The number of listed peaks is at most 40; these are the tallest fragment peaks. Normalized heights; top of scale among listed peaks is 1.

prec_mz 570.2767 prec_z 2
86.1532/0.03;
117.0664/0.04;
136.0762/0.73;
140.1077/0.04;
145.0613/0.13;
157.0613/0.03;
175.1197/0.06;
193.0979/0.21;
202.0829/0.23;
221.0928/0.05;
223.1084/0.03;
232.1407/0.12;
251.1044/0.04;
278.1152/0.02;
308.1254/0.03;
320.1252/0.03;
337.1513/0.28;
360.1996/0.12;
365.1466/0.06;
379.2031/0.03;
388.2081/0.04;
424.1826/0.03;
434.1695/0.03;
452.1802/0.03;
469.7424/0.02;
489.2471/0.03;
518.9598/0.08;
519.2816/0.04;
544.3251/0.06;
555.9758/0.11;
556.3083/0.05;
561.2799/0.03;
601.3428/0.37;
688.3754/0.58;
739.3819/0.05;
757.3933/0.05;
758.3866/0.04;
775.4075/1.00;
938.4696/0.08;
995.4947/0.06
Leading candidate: SGGYSSGK(prop)QGR
Certainty: 0.90
Formula: C46H74N16O18 | Intensity explained: 90% | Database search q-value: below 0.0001 | Taxon: Homo sapiens | Measured neutral mass: 1138.539 Da
Assignments: a2 (117.0664), imm Y (136.0762), b2 (145.0613), y1 (175.1197), int(GY-CO) (193.0979), b3 (202.0829), int(GY) (221.0928), int(YS-CO) (223.1084), y2 (232.1407), int(YS) (251.1044), int(GGY) (278.1152), int(GYS) (308.1254), a4 (337.1513), y3 (360.1996), b4 (365.1466), y7-H2O^2 (379.2031), y7^2 (388.2081), a5 (424.1826), b5-H2O (434.1695), b5 (452.1802), y8^2 (469.7424), y9-H2O^2 (489.2471), y4 (544.3251), y5 (601.3428), y6 (688.3754), y7-H2O (757.3933), y7-NH3 (758.3866), y7 (775.4075), y8 (938.4696), y9 (995.4947)

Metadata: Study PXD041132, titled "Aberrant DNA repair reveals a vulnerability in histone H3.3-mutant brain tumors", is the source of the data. Organism of origin: Homo sapiens. Sample details: strain: U2OS; material: cells (histone gel bands from total extract). Digestion enzyme: trypsin. Fragmentation was carried out by HCD, with Q Exactive HF as the instrument.